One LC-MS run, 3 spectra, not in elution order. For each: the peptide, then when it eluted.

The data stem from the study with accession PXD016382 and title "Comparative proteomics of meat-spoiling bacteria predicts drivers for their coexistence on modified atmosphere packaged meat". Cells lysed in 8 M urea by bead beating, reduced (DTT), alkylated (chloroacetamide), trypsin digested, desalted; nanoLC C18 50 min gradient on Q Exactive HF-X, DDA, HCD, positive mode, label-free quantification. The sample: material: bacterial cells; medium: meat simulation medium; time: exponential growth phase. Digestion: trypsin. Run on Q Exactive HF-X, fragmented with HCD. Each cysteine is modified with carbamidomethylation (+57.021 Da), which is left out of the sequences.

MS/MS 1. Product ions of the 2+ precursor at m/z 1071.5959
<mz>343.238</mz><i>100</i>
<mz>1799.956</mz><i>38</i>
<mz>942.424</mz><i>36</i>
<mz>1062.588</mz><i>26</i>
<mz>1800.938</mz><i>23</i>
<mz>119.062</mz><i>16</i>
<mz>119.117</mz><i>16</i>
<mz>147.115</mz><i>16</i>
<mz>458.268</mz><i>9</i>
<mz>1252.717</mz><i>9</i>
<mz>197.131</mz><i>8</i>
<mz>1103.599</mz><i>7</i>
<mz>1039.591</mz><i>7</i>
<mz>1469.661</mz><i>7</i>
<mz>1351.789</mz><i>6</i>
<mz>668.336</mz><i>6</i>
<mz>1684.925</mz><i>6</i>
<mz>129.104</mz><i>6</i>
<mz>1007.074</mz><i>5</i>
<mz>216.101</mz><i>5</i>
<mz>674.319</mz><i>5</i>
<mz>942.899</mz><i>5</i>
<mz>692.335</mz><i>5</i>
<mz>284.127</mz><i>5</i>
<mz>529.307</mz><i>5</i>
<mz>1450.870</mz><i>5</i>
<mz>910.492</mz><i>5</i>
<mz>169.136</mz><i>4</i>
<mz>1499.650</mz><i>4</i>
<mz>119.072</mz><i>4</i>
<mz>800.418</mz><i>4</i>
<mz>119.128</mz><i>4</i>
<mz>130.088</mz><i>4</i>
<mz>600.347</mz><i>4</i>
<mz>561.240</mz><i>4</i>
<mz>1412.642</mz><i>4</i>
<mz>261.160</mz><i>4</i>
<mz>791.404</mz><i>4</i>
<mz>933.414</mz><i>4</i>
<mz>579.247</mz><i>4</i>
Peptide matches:
1) EAGSSFIVVGRPITQAADPVK - secure, 99%
Peak assignments: 343.24 = y3+, 1799.96 = b18+, 1062.59 = parent-H2O++, 147.12 = y1+, 458.27 = y4+, 1252.72 = y12+, 197.13 = internal PV, 1103.60 = b11+, 1039.59 = y10+, 1351.79 = y13+, 1684.93 = b17+, 129.10 = y1-H2O+, 1007.07 = y20++, 216.10 = internal AGS, 674.32 = b7-H2O+, 692.34 = b7+, 284.13 = internal ADP, 529.31 = y5+, 1450.87 = y14+, 169.14 = internal PV-CO, 130.09 = y1-NH3+, 600.35 = y6+, 561.24 = b6-H2O+, 791.40 = b8+, 579.25 = b6+
RT: 49.0 min

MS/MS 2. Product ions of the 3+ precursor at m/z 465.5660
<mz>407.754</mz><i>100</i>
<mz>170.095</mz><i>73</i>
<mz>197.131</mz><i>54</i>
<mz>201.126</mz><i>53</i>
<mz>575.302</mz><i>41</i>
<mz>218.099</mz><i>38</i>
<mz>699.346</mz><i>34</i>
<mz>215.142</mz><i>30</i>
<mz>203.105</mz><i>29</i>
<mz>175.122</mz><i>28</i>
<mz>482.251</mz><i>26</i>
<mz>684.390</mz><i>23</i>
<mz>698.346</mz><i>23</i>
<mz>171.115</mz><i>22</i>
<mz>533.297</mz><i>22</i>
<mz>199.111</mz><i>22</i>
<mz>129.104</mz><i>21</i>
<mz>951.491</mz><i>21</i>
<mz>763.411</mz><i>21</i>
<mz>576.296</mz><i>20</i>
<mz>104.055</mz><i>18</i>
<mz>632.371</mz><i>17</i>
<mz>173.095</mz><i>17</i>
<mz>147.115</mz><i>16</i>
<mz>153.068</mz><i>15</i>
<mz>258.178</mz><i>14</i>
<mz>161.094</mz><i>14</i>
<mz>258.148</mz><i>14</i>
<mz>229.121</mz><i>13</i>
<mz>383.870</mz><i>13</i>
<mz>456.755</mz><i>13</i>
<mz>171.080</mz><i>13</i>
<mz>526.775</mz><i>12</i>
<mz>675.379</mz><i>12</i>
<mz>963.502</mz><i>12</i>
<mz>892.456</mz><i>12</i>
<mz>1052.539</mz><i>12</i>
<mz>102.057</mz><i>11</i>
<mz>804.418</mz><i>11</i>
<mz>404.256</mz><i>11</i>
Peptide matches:
1) NMPTFEAAKEEK - secure, 99%
Peak assignments: 575.30 = y10++, 218.10 = a2+, 203.11 = y3++, 533.30 = y4+, 129.10 = y1-H2O+, 951.49 = y8+, 104.06 = imm(M), 147.12 = y1+, 258.15 = y2-H2O+, 383.87 = y10+++, 526.78 = y9++, 675.38 = y6+, 1052.54 = y9+, 102.06 = imm(E), 804.42 = y7+
Another precursor seems to contribute: ELSTAEMVEKEK, 3+, precursor 465.24. Ions: 404.26 = y3+, 632.37 = y5+, 763.41 = y6+, 892.46 = y7+
RT: 33.9 min

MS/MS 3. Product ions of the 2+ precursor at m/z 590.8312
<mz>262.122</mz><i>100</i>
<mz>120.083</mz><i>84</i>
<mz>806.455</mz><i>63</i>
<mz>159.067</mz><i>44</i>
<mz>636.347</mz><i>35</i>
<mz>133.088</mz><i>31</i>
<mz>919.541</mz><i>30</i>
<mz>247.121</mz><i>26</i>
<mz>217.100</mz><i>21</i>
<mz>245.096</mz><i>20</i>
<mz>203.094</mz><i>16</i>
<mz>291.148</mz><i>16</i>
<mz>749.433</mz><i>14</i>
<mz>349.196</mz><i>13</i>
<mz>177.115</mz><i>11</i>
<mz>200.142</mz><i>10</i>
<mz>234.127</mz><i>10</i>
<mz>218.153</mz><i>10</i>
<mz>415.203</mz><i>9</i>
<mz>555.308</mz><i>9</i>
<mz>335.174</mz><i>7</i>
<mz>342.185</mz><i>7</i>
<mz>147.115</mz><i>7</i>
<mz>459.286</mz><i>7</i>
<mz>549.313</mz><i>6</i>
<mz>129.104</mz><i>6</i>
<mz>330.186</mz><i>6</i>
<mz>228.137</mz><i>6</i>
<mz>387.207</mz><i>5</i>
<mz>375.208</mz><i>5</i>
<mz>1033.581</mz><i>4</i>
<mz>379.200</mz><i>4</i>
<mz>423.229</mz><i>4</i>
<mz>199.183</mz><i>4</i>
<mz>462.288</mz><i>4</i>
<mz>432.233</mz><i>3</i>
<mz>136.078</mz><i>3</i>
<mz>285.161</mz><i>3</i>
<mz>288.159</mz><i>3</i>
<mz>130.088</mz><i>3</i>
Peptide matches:
1) FNIGISSLMAK - secure, 99%
Peak assignments: 262.12 = b2+, 120.08 = imm(F), 806.46 = y8+, 636.35 = y6+, 919.54 = y9+, 245.10 = b2-NH3+, 749.43 = y7+, 349.20 = y3+, 200.14 = y2-H2O+, 234.13 = a2+, 218.15 = y2+, 415.20 = b4-NH3+, 147.12 = y1+, 549.31 = y5+, 129.10 = y1-H2O+, 228.14 = internal NI, 375.21 = b3+, 1033.58 = y10+, 432.23 = b4+, 285.16 = internal NIG, 288.16 = internal ISS, 130.09 = y1-NH3+
RT: 55.9 min